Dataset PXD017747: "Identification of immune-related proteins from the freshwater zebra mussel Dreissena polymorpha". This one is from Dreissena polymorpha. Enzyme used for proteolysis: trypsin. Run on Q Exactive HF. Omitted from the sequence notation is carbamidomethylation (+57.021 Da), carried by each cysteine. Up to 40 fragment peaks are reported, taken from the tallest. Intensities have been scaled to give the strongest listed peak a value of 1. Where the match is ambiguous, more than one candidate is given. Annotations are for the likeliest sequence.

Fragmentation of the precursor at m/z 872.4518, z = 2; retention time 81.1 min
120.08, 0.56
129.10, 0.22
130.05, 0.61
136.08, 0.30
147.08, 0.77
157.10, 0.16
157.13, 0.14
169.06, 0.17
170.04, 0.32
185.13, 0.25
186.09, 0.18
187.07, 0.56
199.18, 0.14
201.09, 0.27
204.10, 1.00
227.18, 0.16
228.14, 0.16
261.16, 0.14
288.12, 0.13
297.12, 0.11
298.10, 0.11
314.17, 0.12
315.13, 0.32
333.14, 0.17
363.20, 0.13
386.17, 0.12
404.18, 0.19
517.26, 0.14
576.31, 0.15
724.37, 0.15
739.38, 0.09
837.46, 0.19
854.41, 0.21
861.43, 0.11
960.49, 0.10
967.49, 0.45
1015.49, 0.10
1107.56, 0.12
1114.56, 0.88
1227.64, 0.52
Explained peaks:
204.10: y(2)
1114.56: b(10)
147.08: y(1)
130.05: y(1)-NH3
120.08: F immonium
187.07: y(2)-NH3
1227.64: b(11)
967.49: b(9)
315.13: y(3)-H2O
136.08: Y immonium
201.09: int. AE
185.13: int. LA
129.10: a(2)
854.41: b(8)
404.18: y(4)
186.09: y(2)-H2O
333.14: y(3)
228.14: b(3)
227.18: int. IL
157.10: b(2)
576.31: b(6)
199.18: int. IL-CO
261.16: int. LF
157.13: int. LA-CO
517.26: y(5)
314.17: int. LAE
386.17: y(4)-H2O
739.38: b(7)
Sequence: VGAYGKYDLFILAEGQ [99%]
Modified residues: none | Calculated monoisotopic mass: 1742.8879 Da | Backbone bonds with an ion: 12 of 15 | Taxon: Dreissena polymorpha